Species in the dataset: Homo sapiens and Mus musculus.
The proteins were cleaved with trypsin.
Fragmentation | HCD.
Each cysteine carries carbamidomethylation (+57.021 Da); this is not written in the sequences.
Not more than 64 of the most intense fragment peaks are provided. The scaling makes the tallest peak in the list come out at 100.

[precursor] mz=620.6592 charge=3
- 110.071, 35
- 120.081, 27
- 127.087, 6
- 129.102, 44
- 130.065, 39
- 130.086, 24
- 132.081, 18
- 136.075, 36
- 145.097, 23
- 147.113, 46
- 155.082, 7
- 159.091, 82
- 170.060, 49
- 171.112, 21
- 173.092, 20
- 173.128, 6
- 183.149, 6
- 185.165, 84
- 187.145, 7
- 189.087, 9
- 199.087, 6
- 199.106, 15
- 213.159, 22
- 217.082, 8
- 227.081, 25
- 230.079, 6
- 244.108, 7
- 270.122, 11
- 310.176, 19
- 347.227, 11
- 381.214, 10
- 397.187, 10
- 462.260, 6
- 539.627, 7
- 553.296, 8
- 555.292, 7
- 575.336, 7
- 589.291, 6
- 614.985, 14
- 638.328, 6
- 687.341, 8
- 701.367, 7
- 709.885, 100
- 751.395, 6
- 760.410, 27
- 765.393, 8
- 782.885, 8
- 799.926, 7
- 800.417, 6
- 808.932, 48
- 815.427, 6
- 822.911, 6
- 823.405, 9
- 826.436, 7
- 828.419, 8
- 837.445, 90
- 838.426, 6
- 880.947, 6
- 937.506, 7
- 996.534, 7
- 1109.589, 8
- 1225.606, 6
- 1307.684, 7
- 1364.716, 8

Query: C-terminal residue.
K (lysine).

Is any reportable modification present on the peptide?
No.

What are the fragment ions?
ion	m/z
y1+	147.113
y2+	310.176
y3+	381.214
y5+	553.296
y12++	709.885
y13++	760.410
y14++	808.932
y14+++	539.627
y15++	837.445
b2+	244.108
b11+	1307.684
y1-H2O+	129.102
y1-NH3+	130.086
y12-NH3++	701.367
y14-H2O++	799.926
y14-NH3++	800.417
b10-NH3++	589.291
precursor-NH3+++	614.985
internal-GP-CO	127.087
internal-TA-CO	145.097
internal-GP	155.082
internal-PT-CO	171.112
internal-TA	173.092
internal-PT	199.106
immonium Y	136.075
immonium W	159.091

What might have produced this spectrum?
1. WGPTPERLQELTAAYK (99%)